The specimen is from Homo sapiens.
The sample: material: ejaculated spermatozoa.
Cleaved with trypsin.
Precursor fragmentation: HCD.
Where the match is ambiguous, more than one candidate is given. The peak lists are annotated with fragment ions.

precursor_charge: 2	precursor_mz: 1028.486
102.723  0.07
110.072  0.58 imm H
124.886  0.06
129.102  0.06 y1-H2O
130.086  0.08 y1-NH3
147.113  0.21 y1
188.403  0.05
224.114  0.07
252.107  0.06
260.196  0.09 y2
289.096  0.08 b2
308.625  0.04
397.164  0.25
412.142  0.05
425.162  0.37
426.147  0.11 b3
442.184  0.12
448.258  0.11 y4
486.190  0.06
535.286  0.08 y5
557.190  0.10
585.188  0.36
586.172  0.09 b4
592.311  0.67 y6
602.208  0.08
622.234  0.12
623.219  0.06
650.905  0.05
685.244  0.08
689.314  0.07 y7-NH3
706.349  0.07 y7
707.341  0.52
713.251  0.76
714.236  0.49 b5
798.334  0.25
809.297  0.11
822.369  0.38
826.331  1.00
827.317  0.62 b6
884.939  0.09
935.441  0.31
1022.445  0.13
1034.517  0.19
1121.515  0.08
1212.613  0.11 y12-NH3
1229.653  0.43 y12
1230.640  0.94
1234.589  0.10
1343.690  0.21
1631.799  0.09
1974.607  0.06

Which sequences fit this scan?
[Carbamyl]-MNHC[Carbamidomethyl]QLPVVIDNGSGMIK (90%)

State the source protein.
Actin-related protein T3 (ACTRT3, Q9BYD9), residues 1 to 18.